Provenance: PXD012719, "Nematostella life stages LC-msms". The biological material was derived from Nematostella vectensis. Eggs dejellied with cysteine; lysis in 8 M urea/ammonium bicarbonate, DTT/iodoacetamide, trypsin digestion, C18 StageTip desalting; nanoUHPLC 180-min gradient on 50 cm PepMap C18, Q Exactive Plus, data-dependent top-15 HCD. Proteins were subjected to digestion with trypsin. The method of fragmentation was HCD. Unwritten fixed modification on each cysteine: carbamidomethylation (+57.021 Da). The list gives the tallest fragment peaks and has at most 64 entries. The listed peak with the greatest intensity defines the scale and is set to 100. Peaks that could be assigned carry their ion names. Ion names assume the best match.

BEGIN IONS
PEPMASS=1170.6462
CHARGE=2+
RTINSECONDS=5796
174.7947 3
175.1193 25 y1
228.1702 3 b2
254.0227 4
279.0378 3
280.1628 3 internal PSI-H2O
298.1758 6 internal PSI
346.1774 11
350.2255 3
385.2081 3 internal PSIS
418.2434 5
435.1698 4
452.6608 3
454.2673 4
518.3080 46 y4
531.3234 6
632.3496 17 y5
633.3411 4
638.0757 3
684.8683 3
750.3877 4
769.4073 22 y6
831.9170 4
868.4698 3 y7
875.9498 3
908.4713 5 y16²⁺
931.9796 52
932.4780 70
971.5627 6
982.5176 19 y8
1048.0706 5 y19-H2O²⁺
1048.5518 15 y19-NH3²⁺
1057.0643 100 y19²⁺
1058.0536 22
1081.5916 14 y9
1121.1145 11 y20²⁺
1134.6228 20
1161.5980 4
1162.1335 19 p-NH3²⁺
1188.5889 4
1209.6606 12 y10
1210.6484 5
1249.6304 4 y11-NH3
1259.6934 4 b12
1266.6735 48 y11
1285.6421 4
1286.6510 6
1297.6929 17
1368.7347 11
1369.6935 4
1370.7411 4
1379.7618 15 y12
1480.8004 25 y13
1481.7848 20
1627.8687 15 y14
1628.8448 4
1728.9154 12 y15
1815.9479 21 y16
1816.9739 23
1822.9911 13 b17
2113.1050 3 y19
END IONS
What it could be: {"VKPSISTFTLGQVNVHNPFVR": "almost certain"}
Molecular formula: C107H170N30O29; Precursor error: +1.2 ppm; Explained intensity: 59%; Organism: Nematostella vectensis; Observed mass: 2339.278 Da; Stretches of unproven order: P3-I5, P18-V20